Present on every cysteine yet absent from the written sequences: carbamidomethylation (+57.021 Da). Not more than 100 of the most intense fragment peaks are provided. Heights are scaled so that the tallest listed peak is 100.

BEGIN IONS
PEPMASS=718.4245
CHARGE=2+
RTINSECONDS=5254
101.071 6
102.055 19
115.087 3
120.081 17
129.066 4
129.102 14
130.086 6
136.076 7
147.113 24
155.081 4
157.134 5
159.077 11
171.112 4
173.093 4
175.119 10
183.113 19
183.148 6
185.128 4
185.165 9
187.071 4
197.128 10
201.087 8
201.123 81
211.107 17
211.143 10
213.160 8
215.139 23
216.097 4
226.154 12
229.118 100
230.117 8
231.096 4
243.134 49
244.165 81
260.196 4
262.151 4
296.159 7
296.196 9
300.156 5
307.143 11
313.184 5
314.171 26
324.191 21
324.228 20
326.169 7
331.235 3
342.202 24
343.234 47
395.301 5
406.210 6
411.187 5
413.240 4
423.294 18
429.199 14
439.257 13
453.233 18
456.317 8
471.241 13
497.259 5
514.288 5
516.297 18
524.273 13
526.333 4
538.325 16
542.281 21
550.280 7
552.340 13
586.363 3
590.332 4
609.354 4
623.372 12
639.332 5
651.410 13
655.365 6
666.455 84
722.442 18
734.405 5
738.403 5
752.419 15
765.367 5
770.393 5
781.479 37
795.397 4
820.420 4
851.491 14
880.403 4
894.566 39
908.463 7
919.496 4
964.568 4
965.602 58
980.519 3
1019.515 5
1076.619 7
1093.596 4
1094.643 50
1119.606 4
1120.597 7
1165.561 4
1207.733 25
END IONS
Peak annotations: 102.055 a1; 129.102 y1-H2O; 130.086 y1-NH3; 147.113 y1; 157.134 internal AL-CO; 173.093 internal EA-CO; 183.148 internal PL-CO; 185.128 internal AL; 185.165 internal VI-CO; 197.128 internal VP; 201.087 internal EA; 201.123 a2; 211.107 b2-H2O; 211.143 internal PL; 213.160 internal VI; 215.139 internal IE-CO; 226.154 y2-H2O; 229.118 b2; 243.134 internal IE; 244.165 y2; 296.159 internal IEA-H2O; 300.156 internal ALD; 314.171 internal IEA; 324.191 b3-H2O; 324.228 internal PLI; 326.169 internal LDP; 342.202 b3; 343.234 y3; 413.240 internal VIEA; 423.294 internal PLIV; 429.199 internal EALD; 439.257 internal LDPL; 453.233 b4-H2O; 456.317 y4; 471.241 b4; 514.288 a5; 524.273 b5-H2O; 542.281 b5; 655.365 b6; 666.455 y6; 770.393 b7; 781.479 y7; 894.566 y8; 965.602 y9; 1094.643 y10; 1207.733 y11
Hits:
1. EVIEALDPLIVPK (very strong)
Chemical formula: C67H114N14O20; Calculated mass: 1434.8334 Da; Precursor mass error: +0.7 ppm; Backbone bonds with an ion: 10 of 12; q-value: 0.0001; Precursor neutral mass: 1434.834 Da; Stretches of unproven order: E1-V2, P8-L9

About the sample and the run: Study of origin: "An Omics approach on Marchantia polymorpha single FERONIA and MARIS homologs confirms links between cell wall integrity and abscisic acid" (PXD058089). Source species: Marchantia polymorpha. Sample conditions: run type: fraction series; material: thallus with rhizoids; pooled conditions: Tak-1, Tak-2, Mpfer-1, Mpmri-1; extract: strong cation exchange fractionation; fraction: SCX fraction 5. Protease used: trypsin. MS instrument: Q Exactive Plus | fragmentation: HCD.